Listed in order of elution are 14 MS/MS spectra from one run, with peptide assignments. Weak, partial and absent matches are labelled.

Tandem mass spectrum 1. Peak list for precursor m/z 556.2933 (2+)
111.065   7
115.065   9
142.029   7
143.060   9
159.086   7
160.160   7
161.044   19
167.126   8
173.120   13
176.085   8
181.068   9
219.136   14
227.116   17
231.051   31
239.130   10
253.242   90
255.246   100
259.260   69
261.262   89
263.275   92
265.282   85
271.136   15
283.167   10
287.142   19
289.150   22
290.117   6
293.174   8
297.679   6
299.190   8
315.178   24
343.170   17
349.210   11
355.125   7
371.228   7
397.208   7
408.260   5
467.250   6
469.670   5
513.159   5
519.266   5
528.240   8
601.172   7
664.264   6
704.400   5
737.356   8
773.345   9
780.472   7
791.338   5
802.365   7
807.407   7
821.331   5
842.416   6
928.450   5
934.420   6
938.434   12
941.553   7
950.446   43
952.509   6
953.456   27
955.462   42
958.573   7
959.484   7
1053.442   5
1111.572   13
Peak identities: b4 737.356, y6-H2O^2 315.178
Ranking: {"(+304.21)-C(+57.02)QSGTVR": "tentative"}

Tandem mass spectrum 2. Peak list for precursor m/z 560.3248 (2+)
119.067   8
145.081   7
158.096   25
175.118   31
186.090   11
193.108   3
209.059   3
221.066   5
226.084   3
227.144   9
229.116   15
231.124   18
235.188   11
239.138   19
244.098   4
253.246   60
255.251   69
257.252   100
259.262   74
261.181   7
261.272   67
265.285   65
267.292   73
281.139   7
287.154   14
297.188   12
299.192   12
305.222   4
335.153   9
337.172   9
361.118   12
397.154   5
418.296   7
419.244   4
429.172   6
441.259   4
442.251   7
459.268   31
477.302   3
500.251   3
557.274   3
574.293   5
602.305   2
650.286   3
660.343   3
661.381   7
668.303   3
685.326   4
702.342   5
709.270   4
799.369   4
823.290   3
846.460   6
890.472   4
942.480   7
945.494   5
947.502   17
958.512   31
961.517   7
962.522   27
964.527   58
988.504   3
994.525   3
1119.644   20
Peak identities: y1 +R 175.118, y4 +QGV 459.268, y5 +D 574.293, b1 +(+304.21)-I 418.296, b3 +QD 661.381, b5 +QG 846.460, y6-NH3 685.326, precursor 1119.644
Ranking: {"(+304.21)-IQDQGVR": "good"}

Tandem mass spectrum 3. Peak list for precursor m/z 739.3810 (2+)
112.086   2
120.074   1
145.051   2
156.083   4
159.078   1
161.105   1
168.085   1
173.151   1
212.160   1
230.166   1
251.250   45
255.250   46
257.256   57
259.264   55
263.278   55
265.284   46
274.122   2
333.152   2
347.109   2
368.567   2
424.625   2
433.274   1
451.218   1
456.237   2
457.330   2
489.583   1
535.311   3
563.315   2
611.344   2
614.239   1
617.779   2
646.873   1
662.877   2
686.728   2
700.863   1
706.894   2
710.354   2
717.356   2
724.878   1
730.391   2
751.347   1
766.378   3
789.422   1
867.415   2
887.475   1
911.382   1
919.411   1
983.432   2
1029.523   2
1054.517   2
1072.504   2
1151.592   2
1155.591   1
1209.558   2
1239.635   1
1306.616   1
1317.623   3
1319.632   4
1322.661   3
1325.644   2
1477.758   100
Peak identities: y2 +C(+57.02)K(+304.21) 611.344, y6 1072.504, b2 +(+304.21)-TE 535.311, b4 +C(+57.02)A 766.378, b5 +T 867.415, y6-H2O 1054.517, precursor-H2O^2 730.391, precursor 1477.758
Ranking: {"(+304.21)-TEC(+57.02)ATC(+57.02)K(+304.21)": "good"}

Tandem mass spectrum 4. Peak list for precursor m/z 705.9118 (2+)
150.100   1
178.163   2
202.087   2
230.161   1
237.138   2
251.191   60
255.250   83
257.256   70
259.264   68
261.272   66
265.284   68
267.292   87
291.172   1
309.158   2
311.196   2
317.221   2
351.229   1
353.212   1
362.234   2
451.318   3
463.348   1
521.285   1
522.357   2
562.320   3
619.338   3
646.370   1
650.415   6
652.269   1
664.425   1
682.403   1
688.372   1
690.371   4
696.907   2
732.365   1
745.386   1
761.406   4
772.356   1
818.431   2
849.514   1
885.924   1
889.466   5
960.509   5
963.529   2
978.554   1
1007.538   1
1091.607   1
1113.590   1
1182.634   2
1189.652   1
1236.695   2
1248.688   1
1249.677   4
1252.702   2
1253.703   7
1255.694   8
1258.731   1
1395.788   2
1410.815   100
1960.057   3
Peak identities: y1 +K(+304.21) 451.318, y2 +A 522.357, y4 +GA 650.415, y7 +GAA 849.514, y8 +E 978.554, b1 +(+304.21)-G 362.234, b3 +AE 562.320, b4 +G 619.338, b5 +A 690.371, b6 +A 761.406, b7 +G 818.431, b8 +A 889.466, b9 +A 960.509, precursor-H2O^2 696.907, precursor 1410.815
Ranking: {"(+304.21)-GAEGAAGAAK(+304.21)": "good"}

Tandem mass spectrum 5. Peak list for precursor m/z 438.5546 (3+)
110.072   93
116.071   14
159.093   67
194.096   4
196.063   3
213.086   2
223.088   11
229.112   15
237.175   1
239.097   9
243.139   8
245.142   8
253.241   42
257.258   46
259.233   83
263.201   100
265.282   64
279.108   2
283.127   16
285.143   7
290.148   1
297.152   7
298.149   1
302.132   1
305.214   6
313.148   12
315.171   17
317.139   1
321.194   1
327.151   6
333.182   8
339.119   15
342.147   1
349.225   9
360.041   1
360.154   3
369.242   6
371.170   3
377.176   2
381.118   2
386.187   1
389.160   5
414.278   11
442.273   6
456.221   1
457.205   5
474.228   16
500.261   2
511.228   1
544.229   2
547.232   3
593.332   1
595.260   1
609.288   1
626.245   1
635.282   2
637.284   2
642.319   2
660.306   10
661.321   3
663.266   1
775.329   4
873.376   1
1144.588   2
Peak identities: y2 +DR 290.148, y3 +S 377.176, y4 +P 474.228, y5 +W 660.306, y6 +D 775.329, b1 +(+304.21)-H 442.273, y3-NH3 360.154, y4-H2O 456.221, y4-NH3 457.205, a1 414.278, int. WPS 371.170, imm H 110.072, imm W 159.093, tag ion 305.214
Ranking: {"(+304.21)-HPDWPSDR": "firm"}

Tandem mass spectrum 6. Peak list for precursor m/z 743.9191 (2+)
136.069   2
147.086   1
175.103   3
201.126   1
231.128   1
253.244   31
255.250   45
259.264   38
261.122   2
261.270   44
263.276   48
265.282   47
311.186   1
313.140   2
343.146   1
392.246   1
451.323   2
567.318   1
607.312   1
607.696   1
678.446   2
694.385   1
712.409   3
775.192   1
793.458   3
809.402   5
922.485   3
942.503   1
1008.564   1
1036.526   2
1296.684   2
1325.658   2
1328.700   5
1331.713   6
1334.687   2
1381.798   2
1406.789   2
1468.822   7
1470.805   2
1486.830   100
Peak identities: y1 +K(+304.21) 451.323, y3 +LN 678.446, y6 +SQD 1008.564, b1 +(+304.21)-S 392.246, b5 809.402, b6 +L 922.485, b7 +N 1036.526
Ranking: {"(+304.21)-SSSQDLNK(+304.21)": "good"}

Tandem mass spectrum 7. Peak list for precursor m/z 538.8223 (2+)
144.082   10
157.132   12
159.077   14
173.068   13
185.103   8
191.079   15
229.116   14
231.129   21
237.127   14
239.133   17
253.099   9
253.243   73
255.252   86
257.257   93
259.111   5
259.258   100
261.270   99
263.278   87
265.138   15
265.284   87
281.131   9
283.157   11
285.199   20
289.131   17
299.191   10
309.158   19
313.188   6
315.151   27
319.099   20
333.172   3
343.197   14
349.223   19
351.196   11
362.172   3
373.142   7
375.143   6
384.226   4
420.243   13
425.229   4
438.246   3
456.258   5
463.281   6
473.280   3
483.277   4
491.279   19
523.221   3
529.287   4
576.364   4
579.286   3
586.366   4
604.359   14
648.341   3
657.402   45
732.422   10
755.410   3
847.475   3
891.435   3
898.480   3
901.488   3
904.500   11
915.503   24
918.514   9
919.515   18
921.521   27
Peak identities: y4 473.280, y5 +L 586.366, y6 +A 657.402, b1 +(+304.21)-D 420.243, b2 +A 491.279, b3 +L 604.359, b4 +Q 732.422, y4-NH3 456.258, a2 463.281, a3 576.364
Ranking: {"(+304.21)-DALQAVR": "good"}

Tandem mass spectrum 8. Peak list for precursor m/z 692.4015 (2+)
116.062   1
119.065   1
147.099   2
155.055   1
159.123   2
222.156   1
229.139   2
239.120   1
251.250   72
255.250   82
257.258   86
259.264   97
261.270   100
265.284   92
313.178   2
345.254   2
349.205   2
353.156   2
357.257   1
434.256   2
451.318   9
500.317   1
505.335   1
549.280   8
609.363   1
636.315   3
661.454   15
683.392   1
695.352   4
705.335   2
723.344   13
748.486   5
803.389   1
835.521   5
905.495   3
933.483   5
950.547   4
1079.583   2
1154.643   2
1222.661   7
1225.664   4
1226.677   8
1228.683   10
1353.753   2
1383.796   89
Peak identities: y1 +K(+304.21) 451.318, y3 +PL 661.454, y4 +S 748.486, y5 +S 835.521, y6 +D 950.547, b1 +(+304.21)-E 434.256, b2 +D 549.280, b3 +S 636.315, b4 +S 723.344, b6 +PL 933.483, b4-H2O 705.335, a4 695.352, precursor-H2O^2 683.392, precursor 1383.796
Ranking: {"(+304.21)-EDSSPLK(+304.21)": "good"}

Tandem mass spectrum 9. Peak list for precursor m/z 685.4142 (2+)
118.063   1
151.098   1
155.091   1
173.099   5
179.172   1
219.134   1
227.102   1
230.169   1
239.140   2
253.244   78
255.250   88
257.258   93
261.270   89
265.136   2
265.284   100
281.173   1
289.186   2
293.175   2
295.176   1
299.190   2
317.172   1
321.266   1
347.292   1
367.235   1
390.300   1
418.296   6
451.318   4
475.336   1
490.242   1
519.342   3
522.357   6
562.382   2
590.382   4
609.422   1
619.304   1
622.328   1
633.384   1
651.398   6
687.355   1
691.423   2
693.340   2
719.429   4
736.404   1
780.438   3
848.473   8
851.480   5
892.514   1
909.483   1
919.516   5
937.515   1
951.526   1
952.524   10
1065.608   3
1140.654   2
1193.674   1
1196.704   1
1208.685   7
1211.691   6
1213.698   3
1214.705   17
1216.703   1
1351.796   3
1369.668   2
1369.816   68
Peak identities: y1 +K(+304.21) 451.318, y2 +A 522.357, y3 +E 651.398, y4 +E 780.438, y5 +A 851.480, y6 +T 952.524, b1 +(+304.21)-L 418.296, b2 +T 519.342, b3 +A 590.382, b4 +E 719.429, b5 +E 848.473, b6 +A 919.516, y3-H2O 633.384, a1 390.300, a3 562.382, precursor 1369.816
Ranking: {"(+304.21)-LTAEEAK(+304.21)": "good"}

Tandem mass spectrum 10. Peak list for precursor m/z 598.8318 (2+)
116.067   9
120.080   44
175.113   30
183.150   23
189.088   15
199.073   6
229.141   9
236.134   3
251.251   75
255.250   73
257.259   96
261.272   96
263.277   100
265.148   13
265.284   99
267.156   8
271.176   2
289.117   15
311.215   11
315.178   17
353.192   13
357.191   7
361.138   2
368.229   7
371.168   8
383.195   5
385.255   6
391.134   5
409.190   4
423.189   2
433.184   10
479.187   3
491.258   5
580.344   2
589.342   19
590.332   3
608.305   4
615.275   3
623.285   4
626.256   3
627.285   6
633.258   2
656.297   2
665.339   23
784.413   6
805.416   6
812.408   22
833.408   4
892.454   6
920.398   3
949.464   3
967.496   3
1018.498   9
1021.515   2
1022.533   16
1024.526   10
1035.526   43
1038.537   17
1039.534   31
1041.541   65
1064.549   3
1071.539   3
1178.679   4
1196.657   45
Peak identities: y3 +PIR 385.255, y5 +GF 589.342, y7 +SE 805.416, b4 665.339, b5 +F 812.408, b7 +PI 1022.533, y2-NH3 271.176, y3-NH3 368.229, a5 784.413, precursor 1196.657, imm F 120.080
Ranking: {"(+304.21)-SSEGFPIR": "good"}

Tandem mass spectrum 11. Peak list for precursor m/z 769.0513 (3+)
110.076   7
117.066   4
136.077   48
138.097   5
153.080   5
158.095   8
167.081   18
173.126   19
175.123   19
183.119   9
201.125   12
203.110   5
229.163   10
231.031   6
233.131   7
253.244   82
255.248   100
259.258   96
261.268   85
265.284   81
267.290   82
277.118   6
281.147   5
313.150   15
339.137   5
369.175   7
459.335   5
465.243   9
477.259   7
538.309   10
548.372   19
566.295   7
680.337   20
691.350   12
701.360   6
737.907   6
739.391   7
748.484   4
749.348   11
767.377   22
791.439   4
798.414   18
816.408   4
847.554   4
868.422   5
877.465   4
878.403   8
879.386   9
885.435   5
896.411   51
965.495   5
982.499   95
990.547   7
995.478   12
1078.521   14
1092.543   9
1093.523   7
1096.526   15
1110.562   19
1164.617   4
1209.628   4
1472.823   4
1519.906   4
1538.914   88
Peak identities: y5 701.360, y6 +P 798.414, y7 +S 885.435, y8 +P 982.499, y9 +Q 1110.562, y10 +V 1209.628, b1 +(+304.21)-C(+57.02) 465.243, b2 +T 566.295, b3 +N 680.337, b4 +S 767.377, b5 +E 896.411, b6 +V 995.478, b7 +T 1096.526, y1-NH3 158.095, y7-NH3 868.422, y9-H2O 1092.543, y9-NH3 1093.523, b4-H2O 749.348, b5-H2O 878.403, b5-NH3 879.386, b7-H2O 1078.521, int. QPS 313.150, imm Y 136.077
Ranking: {"(+304.21)-C(+57.02)TNSEVTVQPSPYLSYR": "firm"}

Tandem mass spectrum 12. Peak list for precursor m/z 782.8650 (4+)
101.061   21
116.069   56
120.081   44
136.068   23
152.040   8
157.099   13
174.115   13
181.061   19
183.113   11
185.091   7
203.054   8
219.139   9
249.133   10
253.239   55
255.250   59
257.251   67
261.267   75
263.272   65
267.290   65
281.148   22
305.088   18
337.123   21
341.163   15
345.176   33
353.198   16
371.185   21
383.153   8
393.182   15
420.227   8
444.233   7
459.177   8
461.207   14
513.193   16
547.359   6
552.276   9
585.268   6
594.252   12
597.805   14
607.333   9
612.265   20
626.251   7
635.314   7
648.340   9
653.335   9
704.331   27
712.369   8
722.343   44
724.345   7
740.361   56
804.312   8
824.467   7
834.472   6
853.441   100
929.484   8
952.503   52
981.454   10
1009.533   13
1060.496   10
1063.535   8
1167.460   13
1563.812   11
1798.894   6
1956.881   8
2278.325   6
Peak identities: y1 +P 116.069, b2 +(+304.21)-C(+57.02)S 552.276, b3 +T 653.335, b4 +S 740.361, b5 +L 853.441, b6 +V 952.503, b7 +G 1009.533, b3-H2O 635.314, b4-H2O 722.343, int. PDGDQ 513.193, int. PDGDQV 612.265, imm F 120.081
Ranking: {"(+304.21)-C(+57.02)STSLVGQGFVPDGDQVLC(+57.02)QGC(+57.02)SQAGP": "good"}

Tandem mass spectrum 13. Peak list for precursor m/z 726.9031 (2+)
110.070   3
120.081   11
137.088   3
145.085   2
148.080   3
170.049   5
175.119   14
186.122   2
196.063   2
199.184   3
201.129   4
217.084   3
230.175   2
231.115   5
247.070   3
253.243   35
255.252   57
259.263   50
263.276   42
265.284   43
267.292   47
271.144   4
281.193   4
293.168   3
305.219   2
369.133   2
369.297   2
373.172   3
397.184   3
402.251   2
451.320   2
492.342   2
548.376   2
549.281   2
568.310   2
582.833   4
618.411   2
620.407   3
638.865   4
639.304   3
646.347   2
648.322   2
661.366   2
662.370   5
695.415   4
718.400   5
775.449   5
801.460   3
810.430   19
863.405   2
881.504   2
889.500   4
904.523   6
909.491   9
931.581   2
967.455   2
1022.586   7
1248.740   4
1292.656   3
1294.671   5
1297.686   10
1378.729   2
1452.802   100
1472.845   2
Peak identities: y1 +R 175.119, y7 904.523, b2 +(+304.21)-ED 549.281, b3 +I 662.370, b4 +L 775.449, b5 +N 889.500, precursor-NH3^2 718.400, precursor 1452.802, imm F 120.081
Ranking: {"(+304.21)-EDILNFLER": "good"}

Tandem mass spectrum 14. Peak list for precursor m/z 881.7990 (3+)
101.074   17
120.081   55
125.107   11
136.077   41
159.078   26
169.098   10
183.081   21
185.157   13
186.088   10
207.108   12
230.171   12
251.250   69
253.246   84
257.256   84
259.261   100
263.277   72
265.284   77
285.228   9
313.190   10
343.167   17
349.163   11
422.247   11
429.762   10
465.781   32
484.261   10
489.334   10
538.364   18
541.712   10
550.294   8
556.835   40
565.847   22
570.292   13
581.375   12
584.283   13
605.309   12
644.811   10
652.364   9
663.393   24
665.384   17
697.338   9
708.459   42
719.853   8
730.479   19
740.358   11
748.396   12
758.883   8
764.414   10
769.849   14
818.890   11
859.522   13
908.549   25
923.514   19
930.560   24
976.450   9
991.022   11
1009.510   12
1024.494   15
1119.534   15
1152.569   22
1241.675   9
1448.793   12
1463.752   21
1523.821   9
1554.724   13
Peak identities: y9 1024.494, y11 +GA 1152.569, b2 +(+304.21)-LA 489.334, b4 +IQ 730.479, b5 +E 859.522, b6 +A 930.560, imm Y 136.077
Ranking: {"(+304.21)-LAIQEALSMMVGAYSTLEGAQR": "good"}

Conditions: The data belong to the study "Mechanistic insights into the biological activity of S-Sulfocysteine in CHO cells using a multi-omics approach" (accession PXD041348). Biological source: Cricetulus griseus. The study examines how S-sulfocysteine, a cysteine derivative used in feeds, is taken up and metabolized by antibody-producing CHO-K1 GS cells during a fed-batch process. Cells fed cysteine or S-sulfocysteine were sampled over culture days for metabolomics and TMT-based proteomics. These runs are high-pH fractions of one TMT-multiplexed day-10 proteome sample. Recorded for this sample: run type: fraction series; strain: CHO-K1 GS; material: cells; extract: tryptic peptides, high pH reversed-phase fraction; fraction: fraction 2. The peptides come from proteins digested with trypsin. The data come from timsTOF Pro.